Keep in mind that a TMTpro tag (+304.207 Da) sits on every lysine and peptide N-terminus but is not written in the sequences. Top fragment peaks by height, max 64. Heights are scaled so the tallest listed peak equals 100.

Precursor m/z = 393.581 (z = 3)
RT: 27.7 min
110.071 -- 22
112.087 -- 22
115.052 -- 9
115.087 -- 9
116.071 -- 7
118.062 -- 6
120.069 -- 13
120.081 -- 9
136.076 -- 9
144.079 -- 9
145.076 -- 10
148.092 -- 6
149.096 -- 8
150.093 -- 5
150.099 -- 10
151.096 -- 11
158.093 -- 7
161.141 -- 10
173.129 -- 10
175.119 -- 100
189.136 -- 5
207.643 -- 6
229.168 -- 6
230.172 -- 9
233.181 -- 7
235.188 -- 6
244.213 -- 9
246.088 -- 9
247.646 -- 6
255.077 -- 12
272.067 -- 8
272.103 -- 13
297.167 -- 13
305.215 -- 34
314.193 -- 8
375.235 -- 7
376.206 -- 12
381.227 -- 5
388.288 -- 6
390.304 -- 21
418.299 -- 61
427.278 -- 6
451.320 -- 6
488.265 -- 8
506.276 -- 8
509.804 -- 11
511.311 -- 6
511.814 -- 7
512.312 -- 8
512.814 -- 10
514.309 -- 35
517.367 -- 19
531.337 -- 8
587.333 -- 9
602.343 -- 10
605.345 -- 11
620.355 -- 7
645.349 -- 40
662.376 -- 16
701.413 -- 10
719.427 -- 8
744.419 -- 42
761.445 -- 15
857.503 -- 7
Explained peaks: 175.12 y(1), 531.34 y(4), 662.38 y(5), 761.45 y(6), 381.23 y(6)++, 418.30 b(1), 517.37 b(2), 158.09 y(1)-NH3, 314.19 y(2)-NH3, 427.28 y(3)-NH3, 514.31 y(4)-NH3, 645.35 y(5)-NH3, 744.42 y(6)-NH3, 390.30 a(1), 488.27 int MSIR, 112.09 imm. R-NH3, 305.22 tag ion
Leading candidate: LVMSIRR
Confidence: fairly confident, 95%
PTMs: only the fixed ones | Chemical formula: C45[13C]7H96N14[15N]2O12S | Calculated mass: 1177.7290 Da | Bonds covered: 4 of 6 | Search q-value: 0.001 | From protein: Replication protein A 70 kDa DNA-binding subunit (RPA1, P27694) | Position in protein: 606-612 | Measured neutral mass: 1177.721 Da

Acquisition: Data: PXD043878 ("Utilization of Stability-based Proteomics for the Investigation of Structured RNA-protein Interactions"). The sample is from Homo sapiens. Recorded for this sample: strain: LNCaP; material: nuclear lysate. Proteolytic enzyme: trypsin. Instrument: Orbitrap Exploris 480, HCD.